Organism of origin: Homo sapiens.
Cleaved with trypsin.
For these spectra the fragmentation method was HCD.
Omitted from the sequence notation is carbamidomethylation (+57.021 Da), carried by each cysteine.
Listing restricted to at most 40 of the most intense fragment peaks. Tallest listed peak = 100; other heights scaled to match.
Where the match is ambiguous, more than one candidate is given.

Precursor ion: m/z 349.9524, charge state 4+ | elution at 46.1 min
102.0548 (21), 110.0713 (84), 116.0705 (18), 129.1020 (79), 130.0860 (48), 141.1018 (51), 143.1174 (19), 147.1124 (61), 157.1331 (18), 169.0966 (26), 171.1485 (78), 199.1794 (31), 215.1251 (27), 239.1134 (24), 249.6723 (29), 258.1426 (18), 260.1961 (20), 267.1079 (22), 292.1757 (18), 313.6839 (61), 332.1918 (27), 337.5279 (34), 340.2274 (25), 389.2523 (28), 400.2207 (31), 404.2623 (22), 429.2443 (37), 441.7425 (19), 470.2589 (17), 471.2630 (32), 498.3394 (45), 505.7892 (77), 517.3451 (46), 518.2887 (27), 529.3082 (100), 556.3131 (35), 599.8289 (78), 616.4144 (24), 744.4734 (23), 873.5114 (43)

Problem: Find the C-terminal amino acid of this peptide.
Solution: Lysine, written K.

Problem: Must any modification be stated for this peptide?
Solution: None.

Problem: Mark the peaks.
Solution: 102.0548 (imm E), 110.0713 (imm H), 116.0705 (y2-NH3++), 129.1020 (y1-H2O), 130.0860 (y1-NH3), 147.1124 (y1), 171.1485 (a2), 239.1134 (internal-TH), 267.1079 (internal-HE), 337.5279 (y8+++), 400.2207 (y10+++), 404.2623 (y3), 470.2589 (internal-EQVL), 505.7892 (y8++), 517.3451 (y4), 556.3131 (y9++), 599.8289 (y10++), 616.4144 (y5), 744.4734 (y6), 873.5114 (y7)

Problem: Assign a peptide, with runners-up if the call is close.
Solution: VVSTHEQVLRTK
Certainty: near certain, 99%

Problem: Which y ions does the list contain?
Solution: y1, y3, y4, y5, y6, y7, y8, y9 and y10.